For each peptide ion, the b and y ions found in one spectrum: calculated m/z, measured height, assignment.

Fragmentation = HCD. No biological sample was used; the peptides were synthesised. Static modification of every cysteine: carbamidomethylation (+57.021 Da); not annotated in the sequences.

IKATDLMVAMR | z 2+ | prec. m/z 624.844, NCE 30
x:175.12, int:52, annotation:y1
x:242.19, int:170, annotation:b2
x:306.16, int:8, annotation:y2
x:313.22, int:64, annotation:b3
x:377.20, int:48, annotation:y3
x:476.26, int:49, annotation:y4
x:529.30, int:38, annotation:b5
x:568.30, int:506, annotation:y10++
x:607.31, int:122, annotation:y5
x:642.38, int:8, annotation:b6
x:720.39, int:152, annotation:y6
x:835.42, int:147, annotation:y7
x:872.49, int:10, annotation:b8
x:936.46, int:323, annotation:y8
x:1007.50, int:999, annotation:y9
x:1135.60, int:35, annotation:y10

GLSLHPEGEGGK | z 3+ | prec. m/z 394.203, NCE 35
x:147.11, int:118, annotation:y1
x:171.11, int:138, annotation:b2
x:204.13, int:55, annotation:y2
x:258.14, int:19, annotation:b3
x:261.16, int:190, annotation:y3
x:303.17, int:8, annotation:b6++
x:337.16, int:117, annotation:y7++
x:390.20, int:31, annotation:y4
x:405.69, int:340, annotation:y8++
x:447.22, int:244, annotation:y5
x:505.75, int:140, annotation:y10++
x:508.29, int:12, annotation:b5
x:576.26, int:126, annotation:y6
x:673.32, int:999, annotation:y7
x:810.37, int:56, annotation:y8

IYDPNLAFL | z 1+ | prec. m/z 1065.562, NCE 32
x:277.15, int:182, annotation:b2
x:279.17, int:309, annotation:y2
x:392.18, int:856, annotation:b3
x:463.29, int:40, annotation:y4
x:489.23, int:43, annotation:b4
x:603.28, int:999, annotation:b5
x:716.36, int:656, annotation:b6
x:787.40, int:389, annotation:b7
x:934.47, int:63, annotation:b8

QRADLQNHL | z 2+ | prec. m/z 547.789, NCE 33
x:269.16, int:363, annotation:y2
x:285.17, int:40, annotation:b2
x:356.20, int:24, annotation:b3
x:356.69, int:53, annotation:b6++
x:383.20, int:92, annotation:y3
x:413.71, int:44, annotation:b7++
x:471.23, int:281, annotation:b4
x:482.24, int:331, annotation:b8++
x:584.32, int:155, annotation:b5
x:624.35, int:82, annotation:y5
x:712.37, int:382, annotation:b6
x:739.37, int:24, annotation:y6
x:810.41, int:98, annotation:y7
x:826.42, int:999, annotation:b7

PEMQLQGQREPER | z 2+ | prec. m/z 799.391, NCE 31
x:175.12, int:609, annotation:y1
x:227.10, int:211, annotation:b2
x:358.14, int:141, annotation:b3
x:401.21, int:551, annotation:y3
x:486.20, int:208, annotation:b4
x:530.26, int:108, annotation:y4
x:599.29, int:141, annotation:b5
x:599.29, int:141, annotation:b10++
x:686.34, int:999, annotation:y11++
x:686.36, int:999, annotation:y5
x:712.34, int:50, annotation:b12++
x:727.34, int:49, annotation:b6
x:750.86, int:49, annotation:y12++
x:871.44, int:63, annotation:y7
x:1197.57, int:396, annotation:b10
x:1423.66, int:385, annotation:b12

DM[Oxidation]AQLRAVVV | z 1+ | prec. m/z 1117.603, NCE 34
x:217.15, int:54, annotation:y2
x:263.07, int:197, annotation:b2
x:334.11, int:173, annotation:b3
x:462.17, int:456, annotation:b4
x:543.36, int:305, annotation:y5
x:575.25, int:191, annotation:b5
x:656.45, int:235, annotation:y6
x:731.35, int:189, annotation:b6
x:784.50, int:165, annotation:y7
x:855.54, int:648, annotation:y8
x:1000.52, int:214, annotation:b9
x:1002.58, int:999, annotation:y9

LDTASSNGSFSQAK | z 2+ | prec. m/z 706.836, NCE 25
x:147.11, int:78, annotation:y1
x:218.15, int:151, annotation:y2
x:229.12, int:260, annotation:b2
x:330.17, int:275, annotation:b3
x:346.21, int:65, annotation:y3
x:401.20, int:69, annotation:b4
x:433.24, int:154, annotation:y4
x:488.24, int:66, annotation:b5
x:506.74, int:64, annotation:y10++
x:542.26, int:47, annotation:y11++
x:575.27, int:84, annotation:b6
x:580.31, int:123, annotation:y5
x:592.78, int:295, annotation:y12++
x:650.29, int:52, annotation:y13++
x:667.34, int:95, annotation:y6
x:689.31, int:174, annotation:b7
x:724.36, int:297, annotation:y7
x:838.41, int:304, annotation:y8
x:925.44, int:489, annotation:y9
x:1012.47, int:999, annotation:y10
x:1083.51, int:312, annotation:y11
x:1184.55, int:137, annotation:y12
x:1266.56, int:35, annotation:b13
x:1299.58, int:86, annotation:y13

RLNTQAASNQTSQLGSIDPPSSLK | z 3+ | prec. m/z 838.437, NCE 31
x:147.11, int:21, annotation:y1
x:260.20, int:12, annotation:y2
x:270.19, int:11, annotation:b2
x:307.17, int:6, annotation:b5++
x:314.69, int:8, annotation:y6++
x:342.69, int:20, annotation:b6++
x:347.23, int:17, annotation:y3
x:378.21, int:25, annotation:b7++
x:384.24, int:17, annotation:b3
x:421.73, int:12, annotation:b8++
x:434.26, int:15, annotation:y4
x:478.75, int:17, annotation:b9++
x:485.28, int:21, annotation:b4
x:531.31, int:51, annotation:y5
x:542.78, int:102, annotation:b10++
x:593.30, int:125, annotation:b11++
x:613.34, int:88, annotation:b5
x:628.37, int:999, annotation:y6
x:636.82, int:28, annotation:b12++
x:684.38, int:122, annotation:b6
x:700.85, int:10, annotation:b13++
x:743.39, int:97, annotation:y7
x:755.42, int:192, annotation:b7
x:757.39, int:73, annotation:b14++
x:785.90, int:8, annotation:b15++
x:829.42, int:9, annotation:b16++
x:842.45, int:98, annotation:b8
x:856.48, int:33, annotation:y8
x:943.51, int:61, annotation:y9
x:956.49, int:88, annotation:b9
x:1000.53, int:248, annotation:y10
x:1084.55, int:75, annotation:b10
x:1113.61, int:66, annotation:y11
x:1185.60, int:50, annotation:b11
x:1241.67, int:14, annotation:y12
x:1272.63, int:38, annotation:b12
x:1328.71, int:29, annotation:y13
x:1400.69, int:32, annotation:b13
x:1429.75, int:11, annotation:y14
x:1513.77, int:8, annotation:b14

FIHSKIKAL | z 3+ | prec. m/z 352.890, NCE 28
x:132.10, int:151, annotation:y1
x:203.14, int:139, annotation:y2
x:261.16, int:31, annotation:b2
x:307.18, int:10, annotation:b5++
x:330.23, int:35, annotation:y6++
x:331.23, int:182, annotation:y3
x:398.22, int:96, annotation:b3
x:398.76, int:999, annotation:y7++
x:427.77, int:28, annotation:b7++
x:444.32, int:85, annotation:y4
x:455.30, int:408, annotation:y8++
x:463.28, int:24, annotation:b8++
x:485.25, int:15, annotation:b4
x:572.41, int:59, annotation:y5
x:613.35, int:16, annotation:b5
x:659.45, int:348, annotation:y6
x:726.43, int:14, annotation:b6
x:796.50, int:58, annotation:y7

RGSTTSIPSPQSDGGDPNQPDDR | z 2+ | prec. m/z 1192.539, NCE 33
x:175.12, int:185, annotation:y1
x:290.15, int:249, annotation:y2
x:502.23, int:18, annotation:y4
x:590.29, int:21, annotation:b6
x:703.37, int:29, annotation:b7
x:841.38, int:999, annotation:y7
x:1070.45, int:232, annotation:y10
x:1314.63, int:278, annotation:b13
x:1497.62, int:21, annotation:y14
x:1543.70, int:573, annotation:b16

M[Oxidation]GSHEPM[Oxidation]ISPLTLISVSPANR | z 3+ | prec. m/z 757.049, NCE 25
x:175.12, int:48, annotation:y1
x:401.65, int:50, annotation:b7++
x:457.25, int:616, annotation:y4
x:458.19, int:51, annotation:b8++
x:501.70, int:193, annotation:b9++
x:544.28, int:571, annotation:y5
x:550.23, int:159, annotation:b10++
x:558.20, int:50, annotation:b5
x:606.77, int:163, annotation:b11++
x:634.37, int:50, annotation:y12++
x:643.35, int:426, annotation:y6
x:657.30, int:486, annotation:b12++
x:713.84, int:264, annotation:b13++
x:730.38, int:999, annotation:y7
x:770.38, int:283, annotation:b14++
x:802.29, int:37, annotation:b7
x:813.90, int:230, annotation:b15++
x:843.47, int:544, annotation:y8
x:863.43, int:63, annotation:b16++
x:906.95, int:180, annotation:b17++
x:915.37, int:183, annotation:b8
x:956.55, int:119, annotation:y9
x:1002.40, int:528, annotation:b9
x:1057.60, int:127, annotation:y10
x:1170.68, int:45, annotation:y11
x:1212.54, int:48, annotation:b11
x:1267.74, int:129, annotation:y12
x:1313.59, int:86, annotation:b12
x:1426.67, int:80, annotation:b13

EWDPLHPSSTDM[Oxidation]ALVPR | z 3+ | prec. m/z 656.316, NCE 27
x:175.12, int:79, annotation:y1
x:272.17, int:472, annotation:y2
x:316.13, int:57, annotation:b2
x:351.70, int:141, annotation:y6++
x:371.24, int:531, annotation:y3
x:409.22, int:34, annotation:y7++
x:459.74, int:31, annotation:y8++
x:484.32, int:647, annotation:y4
x:555.36, int:628, annotation:y5
x:575.76, int:52, annotation:b10++
x:595.30, int:214, annotation:y11++
x:641.29, int:29, annotation:b5
x:663.83, int:218, annotation:y12++
x:702.40, int:175, annotation:y6
x:706.79, int:39, annotation:b12++
x:720.37, int:50, annotation:y13++
x:768.90, int:999, annotation:y14++
x:778.35, int:37, annotation:b6
x:817.42, int:176, annotation:y7
x:826.41, int:767, annotation:y15++
x:919.45, int:61, annotation:y16++
x:1005.50, int:44, annotation:y9
x:1049.47, int:61, annotation:b9
x:1189.59, int:322, annotation:y11